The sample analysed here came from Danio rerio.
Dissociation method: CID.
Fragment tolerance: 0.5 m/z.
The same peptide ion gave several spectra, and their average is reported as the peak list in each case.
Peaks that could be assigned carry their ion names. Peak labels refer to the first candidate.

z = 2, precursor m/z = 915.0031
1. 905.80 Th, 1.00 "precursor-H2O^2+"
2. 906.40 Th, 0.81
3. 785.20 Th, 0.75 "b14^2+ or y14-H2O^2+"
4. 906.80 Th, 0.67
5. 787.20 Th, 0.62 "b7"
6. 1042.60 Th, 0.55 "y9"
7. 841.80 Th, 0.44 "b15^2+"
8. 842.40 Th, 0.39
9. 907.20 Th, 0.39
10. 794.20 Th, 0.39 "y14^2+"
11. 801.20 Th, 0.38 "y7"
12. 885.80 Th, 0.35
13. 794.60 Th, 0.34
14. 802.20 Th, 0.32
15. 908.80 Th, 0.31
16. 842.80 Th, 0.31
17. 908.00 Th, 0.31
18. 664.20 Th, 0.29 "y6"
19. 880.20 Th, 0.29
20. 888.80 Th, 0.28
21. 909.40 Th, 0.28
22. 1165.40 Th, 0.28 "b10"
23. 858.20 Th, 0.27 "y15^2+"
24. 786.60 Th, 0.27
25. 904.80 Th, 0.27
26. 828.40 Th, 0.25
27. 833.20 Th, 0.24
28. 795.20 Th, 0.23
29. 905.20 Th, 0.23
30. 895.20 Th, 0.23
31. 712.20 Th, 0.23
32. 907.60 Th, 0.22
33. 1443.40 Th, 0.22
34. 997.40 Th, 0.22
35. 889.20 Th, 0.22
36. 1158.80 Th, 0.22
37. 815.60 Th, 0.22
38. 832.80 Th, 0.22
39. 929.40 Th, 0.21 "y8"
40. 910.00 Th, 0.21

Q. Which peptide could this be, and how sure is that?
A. LKGEMLDLQHGSLFLK
Chance of being right: 99%

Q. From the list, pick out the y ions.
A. y6, y7, y8, y9, y14 and y15.